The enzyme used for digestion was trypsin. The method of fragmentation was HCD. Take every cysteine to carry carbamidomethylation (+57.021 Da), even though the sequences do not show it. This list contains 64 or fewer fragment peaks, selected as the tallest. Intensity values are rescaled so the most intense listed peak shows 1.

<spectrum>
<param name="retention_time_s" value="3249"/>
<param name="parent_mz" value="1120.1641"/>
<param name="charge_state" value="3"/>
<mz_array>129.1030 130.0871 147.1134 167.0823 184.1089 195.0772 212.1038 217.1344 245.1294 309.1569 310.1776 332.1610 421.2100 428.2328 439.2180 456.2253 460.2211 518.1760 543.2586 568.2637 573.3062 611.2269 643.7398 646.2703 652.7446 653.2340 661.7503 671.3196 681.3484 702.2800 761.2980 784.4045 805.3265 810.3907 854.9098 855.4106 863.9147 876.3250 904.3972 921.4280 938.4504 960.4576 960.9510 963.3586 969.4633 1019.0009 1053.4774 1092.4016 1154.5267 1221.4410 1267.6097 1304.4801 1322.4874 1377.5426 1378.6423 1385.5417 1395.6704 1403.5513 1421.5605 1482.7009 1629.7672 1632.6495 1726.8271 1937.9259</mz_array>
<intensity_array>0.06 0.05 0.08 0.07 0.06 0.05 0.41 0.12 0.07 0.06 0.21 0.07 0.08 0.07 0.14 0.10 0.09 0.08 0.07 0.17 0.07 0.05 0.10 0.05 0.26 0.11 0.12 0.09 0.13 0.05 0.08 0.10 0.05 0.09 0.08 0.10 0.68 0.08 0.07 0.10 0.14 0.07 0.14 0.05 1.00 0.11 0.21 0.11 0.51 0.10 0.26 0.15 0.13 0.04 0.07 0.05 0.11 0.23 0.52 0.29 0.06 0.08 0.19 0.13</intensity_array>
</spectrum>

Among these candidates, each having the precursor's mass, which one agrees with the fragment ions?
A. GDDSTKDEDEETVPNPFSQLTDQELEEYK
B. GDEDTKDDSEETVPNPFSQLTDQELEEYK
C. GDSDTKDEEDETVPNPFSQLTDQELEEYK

B - GDEDTKDDSEETVPNPFSQLTDQELEEYK. How many b and y ions does each candidate match? 26 for A, 30 for B and 25 for C.

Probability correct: 99%
Explained peaks:
129.1030	y1-H2O+
130.0871	y1-NH3+
147.1134	y1+
184.1089	int. PN-CO
212.1038	int. PN
217.1344	int. PF-CO
245.1294	int. PF
309.1569	int. PNP
310.1776	y2+
332.1610	int. PFS
421.2100	y3-H2O+
439.2180	y3+
456.2253	int. PNPF
460.2211	int. PFSQ
518.1760	b5+
543.2586	int. PNPFS
568.2637	y4+
573.3062	int. PFSQL
611.2269	b11++
646.2703	b6+
652.7446	b12-H2O++
653.2340	b12-NH3++
661.7503	b12++
671.3196	int. PNPFSQ
681.3484	y5+
702.2800	b13-H2O++
761.2980	b7+
810.3907	y6+
854.9098	y14-H2O++
855.4106	y14-NH3++
863.9147	y14++
876.3250	b8+
921.4280	y7-NH3+
938.4504	y7+
960.4576	y16-H2O++
960.9510	y16-NH3++
963.3586	b9+
969.4633	y16++
1019.0009	y17++
1053.4774	y8+
1092.4016	b10+
1154.5267	y9+
1221.4410	b11+
1267.6097	y10+
1304.4801	b12-H2O+
1322.4874	b12+
1378.6423	y11-NH3+
1395.6704	y11+
1403.5513	b13-H2O+
1421.5605	b13+
1482.7009	y12+
1629.7672	y13+
1632.6495	b15+
1726.8271	y14+
1937.9259	y16+